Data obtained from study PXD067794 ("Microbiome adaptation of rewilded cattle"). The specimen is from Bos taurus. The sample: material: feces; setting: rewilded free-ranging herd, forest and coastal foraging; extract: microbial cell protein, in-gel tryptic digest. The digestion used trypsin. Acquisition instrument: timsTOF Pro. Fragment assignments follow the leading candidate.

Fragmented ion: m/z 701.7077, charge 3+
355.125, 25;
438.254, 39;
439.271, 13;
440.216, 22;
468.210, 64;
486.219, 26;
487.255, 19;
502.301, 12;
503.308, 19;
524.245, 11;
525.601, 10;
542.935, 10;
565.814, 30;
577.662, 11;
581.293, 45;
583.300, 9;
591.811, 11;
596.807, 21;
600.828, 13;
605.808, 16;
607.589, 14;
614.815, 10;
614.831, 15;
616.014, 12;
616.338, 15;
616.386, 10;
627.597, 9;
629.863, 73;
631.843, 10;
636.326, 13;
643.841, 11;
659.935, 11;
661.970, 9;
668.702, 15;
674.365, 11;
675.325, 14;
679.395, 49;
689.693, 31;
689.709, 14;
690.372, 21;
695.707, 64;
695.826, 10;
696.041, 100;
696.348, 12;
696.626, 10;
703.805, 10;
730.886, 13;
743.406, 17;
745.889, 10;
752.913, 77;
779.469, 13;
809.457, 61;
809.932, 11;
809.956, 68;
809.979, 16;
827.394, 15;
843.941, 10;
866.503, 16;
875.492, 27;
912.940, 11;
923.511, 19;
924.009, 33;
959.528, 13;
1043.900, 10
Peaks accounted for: 355.13: b4-H2O+, 438.25: y7++, 468.21: b5-H2O+, 486.22: b5+, 487.26: b9++, 502.30: y4+, 565.81: y10++, 581.29: b6-H2O+, 605.81: b12-H2O++, 614.82: b12++, 616.01: y16+++, 629.86: y11++, 679.40: y12++, 695.71: parent-H2O+++, 696.04: parent-NH3+++, 752.91: y13++, 809.46: y14++, 809.96: y14++ isotope, 827.39: b8-H2O+, 875.49: y7+, 923.51: y16++, 924.01: y16++ isotope, 959.53: y8-NH3+
Sequences that fit: {"EGADLLM[Oxidation]VKPGTPYLDIVR": "fairly confident, 90%"}
Modifications: oxidation on M7; Elemental formula: C94H155N23O29S; Mass error: -3.3 ppm; Explained intensity: 62%; Protein: Delta-aminolevulinic acid dehydratase (ALAD, Q58DK5); Protein positions: 244-262; Precursor neutral mass: 2102.101 Da